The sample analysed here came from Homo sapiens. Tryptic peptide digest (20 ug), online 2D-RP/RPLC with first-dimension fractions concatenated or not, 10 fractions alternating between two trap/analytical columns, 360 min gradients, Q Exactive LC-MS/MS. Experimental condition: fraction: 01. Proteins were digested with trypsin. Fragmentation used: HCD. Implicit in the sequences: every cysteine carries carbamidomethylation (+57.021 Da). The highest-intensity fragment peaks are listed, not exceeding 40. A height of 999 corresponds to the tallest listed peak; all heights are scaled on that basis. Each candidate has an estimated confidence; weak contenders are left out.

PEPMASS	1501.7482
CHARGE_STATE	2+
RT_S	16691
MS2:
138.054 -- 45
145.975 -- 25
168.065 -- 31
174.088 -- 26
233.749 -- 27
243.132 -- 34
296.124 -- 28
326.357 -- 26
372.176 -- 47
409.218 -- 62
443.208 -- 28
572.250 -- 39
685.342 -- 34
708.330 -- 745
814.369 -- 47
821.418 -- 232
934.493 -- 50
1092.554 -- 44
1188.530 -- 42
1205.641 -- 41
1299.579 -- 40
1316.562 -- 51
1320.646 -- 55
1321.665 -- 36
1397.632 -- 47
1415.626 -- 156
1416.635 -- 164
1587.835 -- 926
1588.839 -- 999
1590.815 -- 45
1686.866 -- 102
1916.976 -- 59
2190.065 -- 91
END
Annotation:
b2	243.132
b3	372.176
y3	409.218
internal EEIA	443.208
b6	685.342
y6	708.330
b7	814.369
y7	821.418
y8	934.493
y10	1092.554
b11	1188.530
y11	1205.641
b12-NH3	1299.579
b12	1316.562
b13-H2O	1397.632
b13	1415.626
b13 M+1	1416.635
y15	1587.835
y15 M+1	1588.839
y16	1686.866
Possible sequences:
#1 LEEIAEEGSETQVPGLDISALLPSDFSR | very likely
Chemical formula: C130H208N32O49 | Precursor error: +1.7 ppm | Intensity explained: 88% | Bond coverage: 13 of 27 | Protein: Carbonic anhydrase 9 (CA9, Q16790) | Protein positions: 296-323 | Species: Homo sapiens | Residues whose order the peaks leave open: L1-E2, I4-E6, G8-T11, P14-D17, S19-A20, P23-D25, F26-R28